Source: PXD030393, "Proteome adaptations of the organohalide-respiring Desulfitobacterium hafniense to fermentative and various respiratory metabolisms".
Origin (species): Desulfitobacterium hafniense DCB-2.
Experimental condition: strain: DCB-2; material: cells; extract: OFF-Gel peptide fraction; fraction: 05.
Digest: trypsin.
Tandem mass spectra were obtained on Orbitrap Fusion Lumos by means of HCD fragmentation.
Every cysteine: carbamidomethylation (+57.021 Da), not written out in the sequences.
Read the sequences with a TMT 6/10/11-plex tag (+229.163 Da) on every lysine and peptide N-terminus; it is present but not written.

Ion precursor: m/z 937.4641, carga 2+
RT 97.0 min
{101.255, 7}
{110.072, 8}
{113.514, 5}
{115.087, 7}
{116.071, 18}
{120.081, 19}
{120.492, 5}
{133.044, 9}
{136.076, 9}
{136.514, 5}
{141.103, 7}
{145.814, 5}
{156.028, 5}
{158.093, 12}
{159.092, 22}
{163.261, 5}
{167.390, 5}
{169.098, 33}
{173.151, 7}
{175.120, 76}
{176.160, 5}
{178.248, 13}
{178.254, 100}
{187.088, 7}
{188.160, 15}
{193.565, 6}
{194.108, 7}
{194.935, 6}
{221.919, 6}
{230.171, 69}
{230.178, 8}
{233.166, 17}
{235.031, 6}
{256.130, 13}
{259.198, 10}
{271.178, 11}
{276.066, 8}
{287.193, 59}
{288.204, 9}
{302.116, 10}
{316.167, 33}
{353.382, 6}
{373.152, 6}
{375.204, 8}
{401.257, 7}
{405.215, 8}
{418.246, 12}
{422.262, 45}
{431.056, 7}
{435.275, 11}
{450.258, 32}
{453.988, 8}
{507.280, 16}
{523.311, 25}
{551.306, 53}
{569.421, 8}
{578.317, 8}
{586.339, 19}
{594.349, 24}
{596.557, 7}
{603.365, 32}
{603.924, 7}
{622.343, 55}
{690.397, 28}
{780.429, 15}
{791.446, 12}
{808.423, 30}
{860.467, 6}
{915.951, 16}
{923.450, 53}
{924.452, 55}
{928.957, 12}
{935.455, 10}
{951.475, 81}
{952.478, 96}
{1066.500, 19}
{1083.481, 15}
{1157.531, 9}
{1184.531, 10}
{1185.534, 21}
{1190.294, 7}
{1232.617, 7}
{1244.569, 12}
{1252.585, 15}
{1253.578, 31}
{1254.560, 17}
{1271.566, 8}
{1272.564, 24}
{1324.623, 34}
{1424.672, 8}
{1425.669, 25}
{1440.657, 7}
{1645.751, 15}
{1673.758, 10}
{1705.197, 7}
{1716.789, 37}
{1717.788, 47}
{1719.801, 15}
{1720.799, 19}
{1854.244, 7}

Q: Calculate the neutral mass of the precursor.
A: With 1.00728 as the proton mass, (m/z − 1.00728) × 2 = 1872.914 Da.

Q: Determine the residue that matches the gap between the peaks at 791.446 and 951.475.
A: Between the peaks lies a gap of 160.029, matching cysteine (C) with carbamidomethylation, for which the residue mass is 160.031.

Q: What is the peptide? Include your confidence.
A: GYTAWDCTSPAFLR
Posterior probability: 99%

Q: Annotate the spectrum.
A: [(952.478, "y8+i"), (951.475, "y8"), (175.120, "y1"), (230.171, "intact tag"), (287.193, "b1"), (924.452, "b6+i"), (622.343, "b4"), (923.450, "b6"), (551.306, "b3"), (422.262, "a2"), (169.098, "internal-PA"), (316.167, "internal-PAF"), (450.258, "b2"), (603.365, "y5"), (808.423, "b5"), (690.397, "y6"), (523.311, "a3"), (594.349, "a4"), (159.092, "W immonium"), (120.081, "F immonium"), (1066.500, "y9"), (586.339, "y5-NH3"), (1252.585, "y10"), (780.429, "a5"), (1083.481, "b7"), (256.130, "internal-SPA"), (791.446, "y7"), (928.957, "parent-NH3²⁺"), (158.093, "y1-NH3"), (418.246, "y3-NH3"), (271.178, "y2-NH3"), (435.275, "y3"), (1184.531, "b8"), (302.116, "internal-WD"), (259.198, "a1"), (288.204, "y2"), (133.044, "C(cam) immonium"), (136.076, "Y immonium"), (276.066, "internal-DC"), (1424.672, "y12"), (1271.566, "b9"), (141.103, "internal-PA-CO"), (373.152, "internal-AWD")]

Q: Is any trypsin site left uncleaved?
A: Count: 0.